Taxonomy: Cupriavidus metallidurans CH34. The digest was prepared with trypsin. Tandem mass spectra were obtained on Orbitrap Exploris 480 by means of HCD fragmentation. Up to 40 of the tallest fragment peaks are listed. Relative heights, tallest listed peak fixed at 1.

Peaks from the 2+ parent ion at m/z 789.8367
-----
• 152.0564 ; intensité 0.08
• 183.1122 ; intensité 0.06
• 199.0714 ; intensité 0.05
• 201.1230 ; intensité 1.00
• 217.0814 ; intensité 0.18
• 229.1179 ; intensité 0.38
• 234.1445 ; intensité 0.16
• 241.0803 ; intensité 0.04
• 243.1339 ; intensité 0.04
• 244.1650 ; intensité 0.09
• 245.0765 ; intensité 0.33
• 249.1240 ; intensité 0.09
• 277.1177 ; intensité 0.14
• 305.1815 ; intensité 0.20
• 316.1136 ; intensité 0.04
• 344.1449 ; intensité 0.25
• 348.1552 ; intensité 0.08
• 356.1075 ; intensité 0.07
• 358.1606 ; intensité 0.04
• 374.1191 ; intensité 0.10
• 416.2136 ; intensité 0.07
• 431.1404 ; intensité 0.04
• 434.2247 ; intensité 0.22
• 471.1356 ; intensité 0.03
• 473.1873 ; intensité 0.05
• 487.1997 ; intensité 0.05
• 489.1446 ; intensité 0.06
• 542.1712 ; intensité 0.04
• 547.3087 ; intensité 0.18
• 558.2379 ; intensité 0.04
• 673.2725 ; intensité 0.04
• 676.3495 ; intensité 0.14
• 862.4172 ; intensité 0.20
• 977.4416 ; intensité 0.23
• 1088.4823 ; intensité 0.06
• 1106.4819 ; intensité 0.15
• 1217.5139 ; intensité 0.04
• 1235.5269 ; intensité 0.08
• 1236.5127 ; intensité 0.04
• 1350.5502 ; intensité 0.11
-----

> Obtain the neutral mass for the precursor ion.
Taking the proton mass 1.00728 off the m/z and then multiplying by 2 gives 1577.659 Da.

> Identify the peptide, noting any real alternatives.
DLDEEDAN[Deamidated]EIEASK [0.98]

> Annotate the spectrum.
201.1230  a2
217.0814  DE-CO internal
229.1179  b2
234.1445  y2
243.1339  EI internal
245.0765  DE internal
305.1815  y3
316.1136  EDA internal
344.1449  b3
356.1075  DEE-H2O internal
358.1606  LDE internal
374.1191  DEE internal
416.2136  y4-H2O
431.1404  EDAN[Deamidated] internal
434.2247  y4
473.1873  b4
487.1997  LDEE internal
489.1446  DEED internal
547.3087  y5
676.3495  y6
862.4172  y8
977.4416  y9
1088.4823  y10-H2O
1106.4819  y10
1217.5139  y11-H2O
1235.5269  y11
1350.5502  y12

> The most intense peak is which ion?
m/z 201.1230: a2, the first 2 residues (DL), charge 1+, minus CO.